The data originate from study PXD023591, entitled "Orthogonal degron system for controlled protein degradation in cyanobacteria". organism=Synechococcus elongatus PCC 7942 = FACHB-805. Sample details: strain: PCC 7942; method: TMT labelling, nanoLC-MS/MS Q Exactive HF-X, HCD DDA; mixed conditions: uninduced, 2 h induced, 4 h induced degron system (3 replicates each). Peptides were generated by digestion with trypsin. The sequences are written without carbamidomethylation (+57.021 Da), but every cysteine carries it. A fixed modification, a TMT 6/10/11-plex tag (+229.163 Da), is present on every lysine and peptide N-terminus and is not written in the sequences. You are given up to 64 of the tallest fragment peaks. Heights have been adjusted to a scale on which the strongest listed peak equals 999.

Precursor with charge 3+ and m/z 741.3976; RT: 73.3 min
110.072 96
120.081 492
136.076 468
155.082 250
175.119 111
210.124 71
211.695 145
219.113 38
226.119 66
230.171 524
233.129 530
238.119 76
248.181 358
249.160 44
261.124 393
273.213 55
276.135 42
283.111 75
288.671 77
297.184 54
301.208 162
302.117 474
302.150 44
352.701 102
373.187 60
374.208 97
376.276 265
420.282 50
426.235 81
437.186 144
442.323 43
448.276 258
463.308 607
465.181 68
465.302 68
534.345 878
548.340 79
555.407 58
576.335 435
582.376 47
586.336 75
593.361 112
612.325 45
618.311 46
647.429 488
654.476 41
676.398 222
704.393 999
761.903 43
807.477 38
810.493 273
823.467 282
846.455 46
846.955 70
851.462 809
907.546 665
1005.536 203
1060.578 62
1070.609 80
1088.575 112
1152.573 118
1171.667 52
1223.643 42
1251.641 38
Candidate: AFQQFPGM(+15.99)YPYLASK, probability 0.99
Mods: oxidation on M8
Formula: C100[13C]8H158N20[15N]2O26S
Theoretical neutral mass: 2221.1647 Da
Backbone bonds with an ion: 13 of 14
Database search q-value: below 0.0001
Observed mass: 2221.171 Da
Marked peaks:
- 704.393: b(4)
- 534.345: y(3)
- 851.462: b(5)
- 907.546: y(6)
- 463.308: y(2)
- 233.129: internal-YP-CO
- 230.171: cleaved tag
- 120.081: Imm-F
- 647.429: y(4)
- 302.117: internal-PGM(+15.99)
- 136.076: Imm-Y
- 576.335: b(3)
- 261.124: internal-YP
- 823.467: a(5)
- 810.493: y(5)
- 376.276: y(1)
- 448.276: b(2)
- 155.082: internal-PG
- 676.398: a(4)
- 1005.536: b(7)
- 301.208: b(1)
- 1152.573: b(8)
- 1088.575: b(8)-CH4SO
- 374.208: internal-PYL
- 1070.609: y(7)
- 548.340: a(3)
- 465.181: internal-PGM(+15.99)Y
- 373.187: internal-QFP
- 273.213: a(1)
- 420.282: a(2)
- 302.150: internal-FPG
- 276.135: internal-FQ
- 1251.641: b(9)-CH4SO